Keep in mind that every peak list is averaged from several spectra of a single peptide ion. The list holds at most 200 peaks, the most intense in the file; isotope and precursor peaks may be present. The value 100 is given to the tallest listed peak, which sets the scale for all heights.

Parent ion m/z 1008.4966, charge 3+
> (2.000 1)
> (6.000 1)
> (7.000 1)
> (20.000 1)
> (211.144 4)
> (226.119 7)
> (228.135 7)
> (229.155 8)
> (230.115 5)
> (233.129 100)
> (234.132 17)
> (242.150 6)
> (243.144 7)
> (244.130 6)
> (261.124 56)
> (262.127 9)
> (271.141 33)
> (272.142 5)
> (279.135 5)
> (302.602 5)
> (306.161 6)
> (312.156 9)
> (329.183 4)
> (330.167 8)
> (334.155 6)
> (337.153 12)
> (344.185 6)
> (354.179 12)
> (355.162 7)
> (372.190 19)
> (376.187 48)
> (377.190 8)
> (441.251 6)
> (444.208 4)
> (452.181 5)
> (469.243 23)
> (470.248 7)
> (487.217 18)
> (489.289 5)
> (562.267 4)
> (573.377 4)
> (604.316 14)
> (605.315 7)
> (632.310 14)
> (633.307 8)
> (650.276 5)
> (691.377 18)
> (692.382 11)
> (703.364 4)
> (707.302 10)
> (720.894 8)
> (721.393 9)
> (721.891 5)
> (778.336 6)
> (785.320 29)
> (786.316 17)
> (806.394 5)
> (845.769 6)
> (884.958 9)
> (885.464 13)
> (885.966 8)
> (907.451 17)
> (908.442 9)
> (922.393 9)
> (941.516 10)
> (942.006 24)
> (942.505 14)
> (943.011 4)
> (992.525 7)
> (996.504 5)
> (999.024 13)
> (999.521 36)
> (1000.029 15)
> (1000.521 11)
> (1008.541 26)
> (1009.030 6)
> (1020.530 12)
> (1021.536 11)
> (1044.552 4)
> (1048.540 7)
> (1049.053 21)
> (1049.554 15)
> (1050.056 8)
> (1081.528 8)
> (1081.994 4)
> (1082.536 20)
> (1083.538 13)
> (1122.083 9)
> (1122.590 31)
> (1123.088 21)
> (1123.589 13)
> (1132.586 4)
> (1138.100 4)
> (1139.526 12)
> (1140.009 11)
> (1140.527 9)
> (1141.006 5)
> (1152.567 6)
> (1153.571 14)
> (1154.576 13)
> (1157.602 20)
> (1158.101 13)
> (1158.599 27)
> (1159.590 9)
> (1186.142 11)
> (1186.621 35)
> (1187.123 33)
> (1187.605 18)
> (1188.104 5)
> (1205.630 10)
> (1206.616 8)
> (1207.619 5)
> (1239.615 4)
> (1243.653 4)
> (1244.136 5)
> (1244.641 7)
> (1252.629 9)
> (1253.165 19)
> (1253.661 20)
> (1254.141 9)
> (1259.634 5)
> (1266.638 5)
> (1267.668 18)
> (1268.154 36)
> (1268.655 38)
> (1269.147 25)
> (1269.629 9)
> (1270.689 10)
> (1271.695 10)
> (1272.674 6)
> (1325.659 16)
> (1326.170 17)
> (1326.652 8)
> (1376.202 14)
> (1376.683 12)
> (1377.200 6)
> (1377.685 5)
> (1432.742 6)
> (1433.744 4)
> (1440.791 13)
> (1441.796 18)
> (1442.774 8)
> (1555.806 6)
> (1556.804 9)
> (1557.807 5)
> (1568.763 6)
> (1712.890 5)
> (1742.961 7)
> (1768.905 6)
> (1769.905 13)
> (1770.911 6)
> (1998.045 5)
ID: NLTD[Methylthio]YGAFVDLGGVDGLLHITDMAWKR [very strong, 99%]
Calculated monoisotopic mass: 3022.4681 Da
Explained intensity: 26%
Bonds covered: 18 of 26
Organism: Escherichia coli
Stretches of unproven order: N1-L2, G6-A7, G12-V14, G16-L17, M23-A24, W25-R27
Assigned peaks: b2 at 228.135, b3-NH3 at 312.156, b3 at 329.183, y3 at 489.289, y5 at 691.377, y5 M+1 at 692.382, y12(2+) at 720.894, y12(2+) M+1 at 721.393, y12(2+) M+2 at 721.891, y6 at 806.394, y16(2+) at 884.958, y16(2+) M+1 at 885.464, y16(2+) M+2 at 885.966, y7 at 907.451, y7 M+1 at 908.442, y17(2+) at 941.516, y18(2+) at 999.024, y8 at 1020.530, y8 M+1 at 1021.536, y19(2+) at 1048.540, y20(2+) at 1122.083, y9 at 1157.602, y9 M+1 at 1158.599, y9 M+2 at 1159.590, y22(2+) at 1186.142, y10-H2O at 1252.629, b24-NH3(2+) at 1259.634, y23(2+) at 1267.668, y23(2+) M+1 at 1268.154, y23(2+) M+2 at 1268.655, y23(2+) M+3 at 1269.147, y10 at 1270.689, y10 M+1 at 1271.695, y12 at 1440.791, y12 M+1 at 1441.796, y13 at 1555.806, y13 M+1 at 1556.804, y13 M+2 at 1557.807, y16 at 1768.905

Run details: Source organism: Escherichia coli. Fragmentation: HCD.